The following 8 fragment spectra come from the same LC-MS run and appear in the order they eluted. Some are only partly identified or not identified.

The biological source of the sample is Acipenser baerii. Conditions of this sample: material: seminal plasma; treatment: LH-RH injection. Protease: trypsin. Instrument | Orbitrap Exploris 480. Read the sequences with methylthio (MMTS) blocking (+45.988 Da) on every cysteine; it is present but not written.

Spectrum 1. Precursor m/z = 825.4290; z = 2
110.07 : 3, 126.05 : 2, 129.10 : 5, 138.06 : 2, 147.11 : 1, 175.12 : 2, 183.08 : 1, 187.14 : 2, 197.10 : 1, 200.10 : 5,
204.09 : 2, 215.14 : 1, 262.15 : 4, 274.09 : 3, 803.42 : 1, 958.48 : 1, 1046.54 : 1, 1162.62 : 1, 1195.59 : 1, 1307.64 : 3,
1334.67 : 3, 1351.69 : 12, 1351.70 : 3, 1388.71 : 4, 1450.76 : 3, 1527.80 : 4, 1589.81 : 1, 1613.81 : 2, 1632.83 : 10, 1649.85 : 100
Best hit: AQVPAHAVMTRPESR, very likely
Chemical formula: C69H116N24O21S
Cleavages seen: 6 of 14
Fragment ions:
110.07 → H immonium
175.12 → y1
200.10 → b2
262.15 → y2
958.48 → y8-NH3
1046.54 → y9
1162.62 → b11
1334.67 → y12-NH3
1351.69 → y12
1388.71 → b13
1450.76 → y13
1649.85 → prec

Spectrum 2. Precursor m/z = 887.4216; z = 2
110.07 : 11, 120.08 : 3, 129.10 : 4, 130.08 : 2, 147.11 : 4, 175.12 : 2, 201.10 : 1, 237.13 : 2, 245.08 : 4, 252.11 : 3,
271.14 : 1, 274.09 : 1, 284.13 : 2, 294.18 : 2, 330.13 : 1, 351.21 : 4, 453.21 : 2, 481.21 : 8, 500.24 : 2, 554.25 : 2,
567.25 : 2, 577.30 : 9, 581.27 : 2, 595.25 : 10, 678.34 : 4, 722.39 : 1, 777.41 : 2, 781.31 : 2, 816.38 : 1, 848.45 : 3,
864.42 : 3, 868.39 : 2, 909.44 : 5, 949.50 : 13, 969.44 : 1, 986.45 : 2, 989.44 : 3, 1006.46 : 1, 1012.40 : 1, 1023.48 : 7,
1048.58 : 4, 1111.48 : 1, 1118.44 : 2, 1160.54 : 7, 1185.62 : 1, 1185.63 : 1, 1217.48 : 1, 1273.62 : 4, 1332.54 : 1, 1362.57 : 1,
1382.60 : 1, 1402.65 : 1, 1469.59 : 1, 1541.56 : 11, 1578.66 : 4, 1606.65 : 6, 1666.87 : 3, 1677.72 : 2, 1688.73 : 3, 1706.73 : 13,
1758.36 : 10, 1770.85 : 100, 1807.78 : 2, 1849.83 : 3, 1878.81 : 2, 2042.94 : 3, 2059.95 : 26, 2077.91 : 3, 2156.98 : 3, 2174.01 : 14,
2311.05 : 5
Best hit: NPICDHVTAVTPEGFK, near certain
Chemical formula: C77H120N20O24S2
Cleavages seen: 10 of 15
Source protein: Serum albumin 2-like (alb2, A0AAD8GI69)
Fragment ions:
110.07 → H immonium
120.08 → F immonium
129.10 → y1-H2O
147.11 → y1
294.18 → y2
351.21 → y3
577.30 → y5
678.34 → y6
777.41 → y7
848.45 → y8
949.50 → y9
1048.58 → y10
1185.62 → y11

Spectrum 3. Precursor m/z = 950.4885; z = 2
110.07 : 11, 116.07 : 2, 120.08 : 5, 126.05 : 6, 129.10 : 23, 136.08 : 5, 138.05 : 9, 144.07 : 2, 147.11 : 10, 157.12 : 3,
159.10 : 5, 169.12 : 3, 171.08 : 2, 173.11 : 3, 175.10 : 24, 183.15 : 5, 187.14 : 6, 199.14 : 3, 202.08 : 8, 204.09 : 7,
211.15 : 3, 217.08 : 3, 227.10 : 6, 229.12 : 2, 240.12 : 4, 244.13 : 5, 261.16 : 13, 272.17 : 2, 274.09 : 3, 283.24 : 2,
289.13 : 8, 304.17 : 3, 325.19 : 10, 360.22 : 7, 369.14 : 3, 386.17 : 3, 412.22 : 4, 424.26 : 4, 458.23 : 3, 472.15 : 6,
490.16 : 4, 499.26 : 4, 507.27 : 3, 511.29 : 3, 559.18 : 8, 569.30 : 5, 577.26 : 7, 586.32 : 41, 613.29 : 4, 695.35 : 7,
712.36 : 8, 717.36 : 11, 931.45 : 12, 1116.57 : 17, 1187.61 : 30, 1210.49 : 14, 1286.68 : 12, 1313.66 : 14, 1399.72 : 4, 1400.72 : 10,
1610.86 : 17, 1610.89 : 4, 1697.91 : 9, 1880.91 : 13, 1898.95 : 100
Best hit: SNSPINVAGKDVMPEVNK via the M+1 peak, near certain
Chemical formula: C80H135N23O28S
Cleavages seen: 12 of 17
Fragment ions:
129.10 → y1-H2O
147.11 → y1
183.15 → int(PI-CO)
202.08 → b2
211.15 → int(PI)
227.10 → int(PE)
229.12 → int(EV)
244.13 → y2-NH3
261.16 → y2
325.19 → int(PIN)
369.14 → b4-NH3
386.17 → b4
412.22 → int(NSPI)
499.26 → b5
569.30 → y5-NH3
586.32 → y5
613.29 → b6
712.36 → b7
717.36 → y6
931.45 → y8
1116.57 → y10
1187.61 → y11
1286.68 → y12
1313.66 → b13
1400.72 → y13
1610.86 → y15
1697.91 → y16
1898.95 → prec

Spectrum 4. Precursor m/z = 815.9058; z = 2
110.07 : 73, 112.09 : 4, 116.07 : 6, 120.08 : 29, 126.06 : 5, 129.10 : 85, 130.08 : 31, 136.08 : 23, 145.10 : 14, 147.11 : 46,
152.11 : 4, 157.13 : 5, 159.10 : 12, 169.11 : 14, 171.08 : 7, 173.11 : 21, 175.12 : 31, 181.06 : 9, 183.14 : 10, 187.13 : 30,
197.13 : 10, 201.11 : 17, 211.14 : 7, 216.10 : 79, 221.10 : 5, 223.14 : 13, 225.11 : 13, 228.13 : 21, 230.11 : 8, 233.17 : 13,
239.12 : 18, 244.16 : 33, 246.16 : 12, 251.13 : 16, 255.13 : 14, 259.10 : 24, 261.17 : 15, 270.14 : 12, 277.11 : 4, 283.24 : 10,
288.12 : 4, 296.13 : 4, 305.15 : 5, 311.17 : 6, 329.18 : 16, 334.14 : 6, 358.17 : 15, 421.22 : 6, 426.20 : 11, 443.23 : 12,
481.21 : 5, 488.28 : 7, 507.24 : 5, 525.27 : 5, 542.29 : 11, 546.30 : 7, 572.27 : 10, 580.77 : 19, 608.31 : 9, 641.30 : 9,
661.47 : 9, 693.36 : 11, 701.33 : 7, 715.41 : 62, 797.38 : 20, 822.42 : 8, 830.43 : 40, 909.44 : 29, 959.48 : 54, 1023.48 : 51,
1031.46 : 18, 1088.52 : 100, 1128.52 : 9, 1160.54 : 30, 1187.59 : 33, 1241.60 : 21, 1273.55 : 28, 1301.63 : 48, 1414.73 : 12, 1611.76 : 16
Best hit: SQLNVEEN[Deamidated]GAVEIAR via the M+1 peak, very likely
Chemical formula: C67H112N20O27
Cleavages seen: 10 of 14
Fragment ions:
112.09 → R-NH3 immonium
175.12 → y1
216.10 → b2
228.13 → int(GAV)
246.16 → y2
311.17 → b3-H2O
329.18 → b3
426.20 → b4-NH3
443.23 → b4
488.28 → y4
525.27 → b5-NH3
542.29 → b5
715.41 → y7
830.43 → y8
959.48 → y9
1088.52 → y10
1187.59 → y11
1301.63 → y12
1414.73 → y13

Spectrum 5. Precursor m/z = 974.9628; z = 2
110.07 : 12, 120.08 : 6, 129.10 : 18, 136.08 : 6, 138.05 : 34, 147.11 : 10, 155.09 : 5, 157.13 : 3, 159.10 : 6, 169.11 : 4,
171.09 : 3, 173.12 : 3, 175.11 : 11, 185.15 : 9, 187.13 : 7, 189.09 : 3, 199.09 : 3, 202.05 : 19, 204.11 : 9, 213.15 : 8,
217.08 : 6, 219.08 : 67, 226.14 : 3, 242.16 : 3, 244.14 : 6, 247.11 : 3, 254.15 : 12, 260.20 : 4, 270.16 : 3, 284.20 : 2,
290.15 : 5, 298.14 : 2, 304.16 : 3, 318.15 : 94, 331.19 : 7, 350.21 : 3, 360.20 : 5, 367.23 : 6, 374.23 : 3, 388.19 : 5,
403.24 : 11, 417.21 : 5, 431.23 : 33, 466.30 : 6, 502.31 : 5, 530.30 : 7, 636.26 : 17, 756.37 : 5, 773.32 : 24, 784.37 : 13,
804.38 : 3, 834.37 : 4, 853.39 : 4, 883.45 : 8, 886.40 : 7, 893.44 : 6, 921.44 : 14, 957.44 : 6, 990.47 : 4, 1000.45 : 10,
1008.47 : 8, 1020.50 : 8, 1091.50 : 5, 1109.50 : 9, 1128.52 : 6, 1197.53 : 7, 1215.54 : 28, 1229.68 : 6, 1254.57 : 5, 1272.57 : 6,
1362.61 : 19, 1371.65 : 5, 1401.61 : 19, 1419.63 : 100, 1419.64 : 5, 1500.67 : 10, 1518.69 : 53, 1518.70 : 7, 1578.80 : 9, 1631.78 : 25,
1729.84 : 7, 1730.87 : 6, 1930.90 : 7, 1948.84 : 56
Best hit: AM[Oxidation]VLVGFSQNLHHSTYE, near certain
Chemical formula: C86H129N23O27S
Cleavages seen: 11 of 16
Source protein: Serum albumin 2-like (alb2, A0AAD8GI69)
Fragment ions:
110.07 → H immonium
120.08 → F immonium
136.08 → Y immonium
189.09 → int(ST)
219.08 → b2
247.11 → int(M[Oxidation]V)
254.15 → b3-CH4SO
290.15 → a3
304.16 → int(VGF)
318.15 → b3
360.20 → int(M[Oxidation]VL)
367.23 → b4-CH4SO
403.24 → a4
431.23 → b4
466.30 → b5-CH4SO
502.31 → a5
530.30 → b5
636.26 → y5
773.32 → y6
886.40 → y7
1000.45 → y8
1128.52 → y9
1197.53 → y10-H2O
1215.54 → y10
1362.61 → y11
1401.61 → y12-H2O
1419.63 → y12
1518.70 → y13
1631.78 → y14

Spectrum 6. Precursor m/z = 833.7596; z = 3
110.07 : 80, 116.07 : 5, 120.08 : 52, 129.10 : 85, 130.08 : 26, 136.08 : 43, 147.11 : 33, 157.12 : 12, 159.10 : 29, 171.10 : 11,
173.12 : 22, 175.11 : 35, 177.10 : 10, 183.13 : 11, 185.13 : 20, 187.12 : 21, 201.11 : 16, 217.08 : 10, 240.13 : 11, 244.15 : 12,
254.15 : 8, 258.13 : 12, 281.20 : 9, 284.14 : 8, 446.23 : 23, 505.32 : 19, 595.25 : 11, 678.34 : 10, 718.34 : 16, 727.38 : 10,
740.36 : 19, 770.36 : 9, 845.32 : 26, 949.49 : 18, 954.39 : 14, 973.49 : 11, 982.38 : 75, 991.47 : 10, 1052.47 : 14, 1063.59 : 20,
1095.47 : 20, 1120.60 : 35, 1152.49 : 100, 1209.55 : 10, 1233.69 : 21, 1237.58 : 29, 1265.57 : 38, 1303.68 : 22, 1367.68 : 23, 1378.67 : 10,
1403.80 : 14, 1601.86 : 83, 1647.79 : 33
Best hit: ERGEDEEHLGILGPIIHANVGDK via the M+1 peak, very likely
Chemical formula: C107H172N32O37
Cleavages seen: 9 of 22
Fragment ions:
110.07 → H immonium
147.11 → y1
258.13 → y5-NH3 2+
718.34 → b13 2+
740.36 → y7
845.32 → b7
949.49 → y9-NH3
954.39 → a8
982.38 → b8
1063.59 → y10
1095.47 → b9
1120.60 → y11
1152.49 → b10
1233.69 → y12
1237.58 → a11
1265.57 → b11
1378.67 → b12
1403.80 → y14

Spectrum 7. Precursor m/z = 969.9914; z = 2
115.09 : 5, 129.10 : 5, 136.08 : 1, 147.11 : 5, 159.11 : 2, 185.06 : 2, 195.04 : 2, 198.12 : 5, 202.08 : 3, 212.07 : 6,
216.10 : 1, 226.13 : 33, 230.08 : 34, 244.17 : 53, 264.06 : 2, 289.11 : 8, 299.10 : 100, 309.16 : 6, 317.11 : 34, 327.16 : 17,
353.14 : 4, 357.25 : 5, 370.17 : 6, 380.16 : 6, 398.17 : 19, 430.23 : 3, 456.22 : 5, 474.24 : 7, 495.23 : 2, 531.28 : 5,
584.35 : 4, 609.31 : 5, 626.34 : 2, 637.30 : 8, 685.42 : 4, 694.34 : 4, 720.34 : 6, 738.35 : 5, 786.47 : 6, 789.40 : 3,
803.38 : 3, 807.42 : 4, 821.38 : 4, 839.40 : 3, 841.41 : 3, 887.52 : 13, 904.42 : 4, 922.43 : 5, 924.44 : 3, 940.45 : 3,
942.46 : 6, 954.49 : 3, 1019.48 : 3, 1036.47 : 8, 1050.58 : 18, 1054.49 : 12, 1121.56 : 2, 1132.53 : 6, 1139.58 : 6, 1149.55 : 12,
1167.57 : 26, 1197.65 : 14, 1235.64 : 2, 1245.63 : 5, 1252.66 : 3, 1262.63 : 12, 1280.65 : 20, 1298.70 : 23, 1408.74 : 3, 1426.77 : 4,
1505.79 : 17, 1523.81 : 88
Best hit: DNSVPQTFYTTTNLIPK, near certain
Chemical formula: C87H135N21O29
Cleavages seen: 13 of 16
Source protein: Ig mu chain C region (EOD39_18403, A0A444V141)
Fragment ions:
136.08 → Y immonium
147.11 → y1
202.08 → a2
212.07 → b2-H2O
216.10 → int(TN)
230.08 → b2
244.17 → y2
289.11 → a3
299.10 → b3-H2O
309.16 → int(PQT-H2O)
317.11 → b3
327.16 → int(PQT)
357.25 → y3
398.17 → b4-H2O
430.23 → int(TTNL)
474.24 → int(PQTF)
637.30 → int(PQTFY)
685.42 → y6
738.35 → int(PQTFYT)
786.47 → y7
887.52 → y8
1050.58 → y9
1197.65 → y10
1298.70 → y11
1408.74 → y12-H2O
1426.77 → y12
1505.79 → y13-H2O
1523.81 → y13

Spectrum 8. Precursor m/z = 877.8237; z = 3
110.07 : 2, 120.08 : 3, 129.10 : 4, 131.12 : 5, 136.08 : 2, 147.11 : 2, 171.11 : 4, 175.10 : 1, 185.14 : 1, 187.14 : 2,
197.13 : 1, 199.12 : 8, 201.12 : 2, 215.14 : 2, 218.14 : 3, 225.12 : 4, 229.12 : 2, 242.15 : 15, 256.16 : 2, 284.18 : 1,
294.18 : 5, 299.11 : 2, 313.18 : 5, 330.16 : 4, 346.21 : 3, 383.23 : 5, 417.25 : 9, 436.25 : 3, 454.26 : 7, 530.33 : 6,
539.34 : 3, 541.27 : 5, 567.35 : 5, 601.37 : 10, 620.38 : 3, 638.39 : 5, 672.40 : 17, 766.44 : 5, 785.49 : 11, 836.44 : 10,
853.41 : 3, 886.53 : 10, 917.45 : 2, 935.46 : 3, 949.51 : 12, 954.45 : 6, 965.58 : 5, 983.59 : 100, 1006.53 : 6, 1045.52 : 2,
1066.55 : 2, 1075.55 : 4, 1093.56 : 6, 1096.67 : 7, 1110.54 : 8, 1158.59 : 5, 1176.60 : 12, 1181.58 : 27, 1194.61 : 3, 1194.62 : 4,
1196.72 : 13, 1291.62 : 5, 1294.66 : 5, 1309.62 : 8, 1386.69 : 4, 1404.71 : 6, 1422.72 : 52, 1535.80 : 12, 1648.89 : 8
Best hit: IQAGVTHELGSTLDLLPTIAALAQAK, likely
Fragment ions:
110.07 → H immonium
147.11 → y1
187.14 → int(TL-CO)
197.13 → int(TL-H2O)
215.14 → int(TL)
225.12 → b2-NH3
229.12 → int(LD)
242.15 → b2
256.16 → int(IAA)
313.18 → b3
330.16 → int(TLD)
346.21 → y3
383.23 → int(PTIA)
417.25 → y4
454.26 → int(PTIAA)
530.33 → y5
567.35 → int(PTIAAL)
601.37 → y6
672.40 → y7
785.49 → y8
886.53 → y9
949.51 → b9
965.58 → y10-H2O
983.59 → y10
1006.53 → b10
1075.55 → b11-H2O
1093.56 → b11
1096.67 → y11
1176.60 → b12-H2O
1194.61 → b12
1404.71 → b14-H2O
1422.72 → b14
1535.80 → b15
1648.89 → b16